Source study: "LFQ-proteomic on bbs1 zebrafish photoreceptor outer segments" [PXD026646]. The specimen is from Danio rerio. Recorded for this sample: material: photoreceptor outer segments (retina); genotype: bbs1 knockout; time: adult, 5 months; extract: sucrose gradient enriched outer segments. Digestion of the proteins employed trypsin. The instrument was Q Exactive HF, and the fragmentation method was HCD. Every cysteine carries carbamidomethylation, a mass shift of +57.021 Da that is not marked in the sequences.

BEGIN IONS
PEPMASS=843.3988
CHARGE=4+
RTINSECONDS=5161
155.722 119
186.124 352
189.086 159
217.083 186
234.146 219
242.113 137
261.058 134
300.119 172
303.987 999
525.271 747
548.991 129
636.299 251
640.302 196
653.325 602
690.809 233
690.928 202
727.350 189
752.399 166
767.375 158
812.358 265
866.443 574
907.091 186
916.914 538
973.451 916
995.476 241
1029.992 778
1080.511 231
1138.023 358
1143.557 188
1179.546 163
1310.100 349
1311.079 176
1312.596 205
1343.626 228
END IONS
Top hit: STQQHTEPAEEETLHNIITDTENVQGSFSK
Assignment confidence: 90%
Could also be: none close
Theoretical neutral mass: 3369.5597 Da | Mass error: +1.9 ppm | Intensity explained: 66% | Cleavages seen: 13 of 29 | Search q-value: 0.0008 | Source protein: Heat shock protein 75 kDa, mitochondrial (trap1, A0A2R8RKV0) | Residues: 136-165 | Taxon: Danio rerio | Observed mass: 3369.566 Da | Termini: one end was not made by the enzyme | Order not shown by the fragments: S1-T2, Q3-E7, P8-N16, G26-F28, S29-K30
Fragment assignments:
* 234.146 = y2
* 525.271 = y5
* 653.325 = y6
* 752.399 = y7
* 866.443 = y8
* 995.476 = y9
* 1312.596 = y12
* 189.086 = b2
* 812.358 = b7
* 916.914 = b16^2
* 973.451 = b17^2
* 1029.992 = b18^2
* 1080.511 = b19^2
* 1138.023 = b20^2
* 1310.100 = b23^2
* 636.299 = y6-NH3
* 300.119 = b3-NH3
* 1179.546 = b21-H2O^2
* 217.083 = int(TD)